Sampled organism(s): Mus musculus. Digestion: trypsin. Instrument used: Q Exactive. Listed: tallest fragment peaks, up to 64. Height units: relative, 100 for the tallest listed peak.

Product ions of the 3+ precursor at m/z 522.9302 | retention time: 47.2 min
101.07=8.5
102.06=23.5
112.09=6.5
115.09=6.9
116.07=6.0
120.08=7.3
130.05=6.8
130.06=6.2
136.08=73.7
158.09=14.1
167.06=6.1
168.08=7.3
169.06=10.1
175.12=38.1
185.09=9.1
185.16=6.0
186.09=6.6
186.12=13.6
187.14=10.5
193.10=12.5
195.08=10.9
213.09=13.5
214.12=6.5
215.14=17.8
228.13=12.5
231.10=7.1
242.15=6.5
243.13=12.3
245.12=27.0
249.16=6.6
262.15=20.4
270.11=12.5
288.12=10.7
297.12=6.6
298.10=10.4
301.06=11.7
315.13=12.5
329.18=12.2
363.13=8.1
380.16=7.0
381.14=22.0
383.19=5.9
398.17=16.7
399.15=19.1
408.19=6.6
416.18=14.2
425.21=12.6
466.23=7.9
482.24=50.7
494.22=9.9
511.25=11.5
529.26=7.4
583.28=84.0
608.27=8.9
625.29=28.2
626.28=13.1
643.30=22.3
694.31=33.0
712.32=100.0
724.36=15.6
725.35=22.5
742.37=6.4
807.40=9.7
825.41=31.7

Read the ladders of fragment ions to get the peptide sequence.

Neutral precursor mass: 1565.769 Da, from m/z 522.9302 at charge 3+.

y ions, from the C-terminus, starting at water plus a proton (19.018):
y1 175.12: +156.10 = R
y2 262.15: +87.03 = S
y3 425.21: +163.06 = Y
y4 482.24: +57.03 = G
y5 583.28: +101.04 = T
y6 712.32: +129.04 = E
y7 825.41: +113.09 = L/I
How far from the last y ion to MH+? 741.37 = a gap, not read here

b-ion series, N-terminus onward, starting at 1.007 (a proton):
b2 186.09: +185.08 = a gap that could be A + N, or G + Q
b3 315.13: +129.04 = E
b4 416.18: +101.05 = T
b5 529.26: +113.08 = L/I
b6 643.30: +114.04 = N
b7 742.37: +99.07 = V

So far the sequence reads <185.08>ETLNVLETGYSR, with masses in place of the unread parts. L = Leu or Ile.

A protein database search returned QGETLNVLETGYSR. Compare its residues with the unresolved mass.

185.08 = QG (calculated 185.080)
Peptide mass: 1565.769 Da (calculated).

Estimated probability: 0.99
What each peak is: y(1) +R (175.12), y(2) +S (262.15), y(3) +Y (425.21), y(4) +G (482.24), y(5) +T (583.28), y(6) +E (712.32), y(7) +L (825.41), b(2) +QG (186.09), b(3) +E (315.13), b(4) +T (416.18), b(5) +L (529.26), b(6) +N (643.30), b(7) +V (742.37), y(2)-NH3 (245.12), y(3)-NH3 (408.19), y(6)-H2O (694.31), y(7)-H2O (807.40), b(2)-H2O (168.08), b(2)-NH3 (169.06), b(3)-H2O (297.12), b(3)-NH3 (298.10), b(4)-H2O (398.17), b(4)-NH3 (399.15), b(5)-H2O (511.25), b(6)-H2O (625.29), b(6)-NH3 (626.28), b(7)-H2O (724.36), b(7)-NH3 (725.35), a(1) (101.07), a(2) (158.09), int(NV-CO) (186.12), int(TL-CO) (187.14), int(ET-H2O) (213.09), int(NV) (214.12), int(TL) (215.14), int(LN) (228.13), int(ET) (231.10), int(LE) (243.13), int(GET-H2O) (270.11), int(GET) (288.12), int(TLN) (329.18), immonium E (102.06), immonium R-NH3 (112.09), immonium Y (136.08)